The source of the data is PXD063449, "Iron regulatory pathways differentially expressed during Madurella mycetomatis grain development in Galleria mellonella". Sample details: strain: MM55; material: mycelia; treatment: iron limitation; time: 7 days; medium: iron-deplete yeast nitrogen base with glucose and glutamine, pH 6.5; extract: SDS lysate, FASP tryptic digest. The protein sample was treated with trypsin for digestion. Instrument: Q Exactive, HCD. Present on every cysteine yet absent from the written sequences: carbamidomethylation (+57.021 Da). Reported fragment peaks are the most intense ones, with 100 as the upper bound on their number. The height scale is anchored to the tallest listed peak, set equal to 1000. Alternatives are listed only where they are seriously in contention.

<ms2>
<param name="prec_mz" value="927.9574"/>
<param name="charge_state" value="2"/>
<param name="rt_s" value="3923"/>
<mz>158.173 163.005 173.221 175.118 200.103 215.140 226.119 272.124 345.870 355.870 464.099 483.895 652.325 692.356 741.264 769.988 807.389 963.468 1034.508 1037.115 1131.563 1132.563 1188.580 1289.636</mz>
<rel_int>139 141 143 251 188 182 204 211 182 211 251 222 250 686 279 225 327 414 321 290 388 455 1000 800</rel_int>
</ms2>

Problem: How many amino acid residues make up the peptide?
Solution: 18 residues long.

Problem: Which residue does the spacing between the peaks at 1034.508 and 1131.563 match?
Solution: The gap comes to 97.055. The residue that fits is proline (P), residue mass 97.053.

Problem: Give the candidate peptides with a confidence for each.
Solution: ITTSYTGPAGVDMAALMR
Certainty: 99%
Other candidates: nothing close

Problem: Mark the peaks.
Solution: 175.118 y1; 692.356 y6; 807.389 y7; 963.468 y9; 1034.508 y10; 1131.563 y11; 1188.580 y12; 1289.636 y13; 215.140 b2; 226.119 int GPA; 272.124 int GVD; 1132.563 y11 13C

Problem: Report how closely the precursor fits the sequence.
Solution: Error -0.7 ppm vs. calculated m/z 927.9581.

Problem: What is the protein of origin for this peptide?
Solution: Mitochondrial import receptor subunit TOM20 (MMYC01_200157, A0A150ASG7), residues 153 to 170.

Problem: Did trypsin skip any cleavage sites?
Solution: Zero missed sites.